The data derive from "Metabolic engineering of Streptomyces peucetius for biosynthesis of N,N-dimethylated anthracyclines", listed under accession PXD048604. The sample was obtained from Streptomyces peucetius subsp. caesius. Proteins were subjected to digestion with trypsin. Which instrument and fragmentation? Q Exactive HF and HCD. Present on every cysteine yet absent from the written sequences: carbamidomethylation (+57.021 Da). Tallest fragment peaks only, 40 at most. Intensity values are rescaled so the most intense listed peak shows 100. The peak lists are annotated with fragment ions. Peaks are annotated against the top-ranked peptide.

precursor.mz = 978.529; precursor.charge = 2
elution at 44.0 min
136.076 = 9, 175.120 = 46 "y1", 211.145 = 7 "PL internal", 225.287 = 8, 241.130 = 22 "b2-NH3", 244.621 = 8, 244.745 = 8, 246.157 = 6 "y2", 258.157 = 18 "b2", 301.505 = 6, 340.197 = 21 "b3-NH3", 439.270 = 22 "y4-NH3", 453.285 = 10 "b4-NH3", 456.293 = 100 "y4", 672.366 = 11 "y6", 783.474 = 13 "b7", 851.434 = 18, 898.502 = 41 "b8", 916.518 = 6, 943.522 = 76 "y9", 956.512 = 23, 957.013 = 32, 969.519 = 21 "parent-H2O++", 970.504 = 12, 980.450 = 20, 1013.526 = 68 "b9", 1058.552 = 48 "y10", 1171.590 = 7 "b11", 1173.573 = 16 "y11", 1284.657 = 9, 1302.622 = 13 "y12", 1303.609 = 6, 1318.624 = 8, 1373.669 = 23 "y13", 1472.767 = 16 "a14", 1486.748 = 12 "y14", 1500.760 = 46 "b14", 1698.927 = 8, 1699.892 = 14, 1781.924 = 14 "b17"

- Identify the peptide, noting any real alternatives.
  TRVLLAEDDASISEPLAR
Chance of being right: 99%

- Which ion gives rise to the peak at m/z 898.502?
  The ion observed at m/z 898.502 is b8. It represents the first 8 residues (TRVLLAED), charge 1+.